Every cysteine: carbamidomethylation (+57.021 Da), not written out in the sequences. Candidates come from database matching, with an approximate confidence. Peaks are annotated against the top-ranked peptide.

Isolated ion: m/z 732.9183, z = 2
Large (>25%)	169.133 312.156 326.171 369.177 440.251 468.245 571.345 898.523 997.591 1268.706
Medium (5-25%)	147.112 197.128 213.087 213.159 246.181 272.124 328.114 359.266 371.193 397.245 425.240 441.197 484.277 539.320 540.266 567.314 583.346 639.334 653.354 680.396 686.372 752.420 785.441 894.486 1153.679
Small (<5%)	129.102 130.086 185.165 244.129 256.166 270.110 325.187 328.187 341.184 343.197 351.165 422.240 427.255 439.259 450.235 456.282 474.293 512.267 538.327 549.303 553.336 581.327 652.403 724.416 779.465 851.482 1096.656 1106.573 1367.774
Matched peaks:
y5	571.345
a2	169.133
y9	997.591
b4	369.177
a5	440.251
b3	312.156
b5	468.245
y8	898.523
y12	1268.706
internal PDL	326.171
b2	197.128
y7	785.441
y6	686.372
internal VDG	272.124
b6	567.314
internal VDGV	371.193
internal LVDP	425.240
y3	359.266
internal DP	213.087
internal DPD	328.114
y11	1153.679
y2	246.181
b7	680.396
a6	539.320
y1	147.112
internal DPDL	441.197
b9	894.486
internal VL	213.159
y10	1096.656
y13	1367.774
internal GVV	256.166
a7	652.403
internal VLVD	427.255
y5-H2O	553.336
b8	779.465
y1-H2O	129.102
internal LVD	328.187
b11	1106.573
y4	474.293
y1-NH3	130.086
internal VL-CO	185.165
b5-H2O	450.235
a4	341.184
y4-H2O	456.282
b6-H2O	549.303
b4-H2O	351.165
Candidates: {"PVDGVVLVDPDLVK": 0.99}
Elemental formula: C67H113N15O21
Error: -1.0 ppm
Explained intensity: 90%
Bonds covered: 13 of 13
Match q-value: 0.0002
Protein's organism: Homo sapiens
Order taken from the database: none

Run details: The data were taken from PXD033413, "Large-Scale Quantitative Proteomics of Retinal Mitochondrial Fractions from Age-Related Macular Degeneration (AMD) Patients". The origin of the sample is Homo sapiens. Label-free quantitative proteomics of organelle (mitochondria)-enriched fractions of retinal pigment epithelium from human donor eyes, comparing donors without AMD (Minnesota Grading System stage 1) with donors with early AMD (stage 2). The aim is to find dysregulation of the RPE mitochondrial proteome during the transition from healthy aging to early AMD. Sample details: material: retinal pigment epithelium, organelle-enriched fraction; clinical group: no AMD (Minnesota Grading System stage 1). The proteins were cleaved with trypsin. The peptides were measured on Orbitrap Fusion Lumos.